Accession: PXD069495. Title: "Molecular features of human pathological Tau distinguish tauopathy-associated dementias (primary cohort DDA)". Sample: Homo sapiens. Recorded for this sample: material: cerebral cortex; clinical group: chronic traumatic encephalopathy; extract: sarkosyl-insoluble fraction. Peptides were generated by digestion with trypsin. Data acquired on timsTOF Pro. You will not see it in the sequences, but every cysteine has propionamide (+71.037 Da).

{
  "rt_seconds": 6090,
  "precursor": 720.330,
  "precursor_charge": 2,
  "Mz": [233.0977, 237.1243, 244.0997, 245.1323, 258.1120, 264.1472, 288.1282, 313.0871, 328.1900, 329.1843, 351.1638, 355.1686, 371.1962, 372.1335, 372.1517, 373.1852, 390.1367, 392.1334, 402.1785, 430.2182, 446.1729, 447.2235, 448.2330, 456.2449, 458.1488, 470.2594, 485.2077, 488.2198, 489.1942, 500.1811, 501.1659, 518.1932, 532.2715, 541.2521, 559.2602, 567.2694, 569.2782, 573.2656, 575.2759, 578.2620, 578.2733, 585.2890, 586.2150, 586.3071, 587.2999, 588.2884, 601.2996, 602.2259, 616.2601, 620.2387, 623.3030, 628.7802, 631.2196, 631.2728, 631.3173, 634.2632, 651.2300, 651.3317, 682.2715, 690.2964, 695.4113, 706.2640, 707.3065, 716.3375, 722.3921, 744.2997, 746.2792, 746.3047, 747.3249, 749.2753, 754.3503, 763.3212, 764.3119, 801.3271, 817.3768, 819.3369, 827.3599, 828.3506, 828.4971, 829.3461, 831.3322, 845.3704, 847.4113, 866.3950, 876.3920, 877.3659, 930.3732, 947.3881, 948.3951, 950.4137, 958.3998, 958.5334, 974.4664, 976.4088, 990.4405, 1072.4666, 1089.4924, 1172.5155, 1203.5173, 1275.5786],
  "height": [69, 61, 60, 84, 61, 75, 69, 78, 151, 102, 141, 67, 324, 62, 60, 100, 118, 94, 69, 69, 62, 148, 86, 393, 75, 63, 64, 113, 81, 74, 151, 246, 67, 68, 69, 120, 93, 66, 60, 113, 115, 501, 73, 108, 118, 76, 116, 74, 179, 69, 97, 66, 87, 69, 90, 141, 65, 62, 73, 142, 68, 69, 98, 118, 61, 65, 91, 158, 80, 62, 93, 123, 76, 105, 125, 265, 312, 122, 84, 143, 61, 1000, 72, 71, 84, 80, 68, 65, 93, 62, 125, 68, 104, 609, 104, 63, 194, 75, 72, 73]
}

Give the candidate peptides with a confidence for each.
DVLQEMEMLNAF
P(correct): 99%

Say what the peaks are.
237.1243: y2, 351.1638: y3, 328.1900: b3, 456.2449: b4, 585.2890: b5, 716.3375: b6, 845.3704: b7, 976.4088: b8, 1089.4924: b9, 1203.5173: b10, 447.2235: y4-NH3, 578.2620: y5-NH3, 707.3065: y6-NH3, 567.2694: b5-H2O, 827.3599: b7-H2O, 828.3506: b7-NH3, 958.3998: b8-H2O, 1072.4666: b9-NH3, 817.3768: a7, 392.1334: internal-MEM, 470.2594: internal-VLQE, 488.2198: internal-EMLN, 518.1932: internal-QEME

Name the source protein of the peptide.
Vesicle-fusing ATPase (NSF, P46459), residues 650 to 661.

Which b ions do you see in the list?
b3, b4, b5, b6, b7, b8, b9 and b10.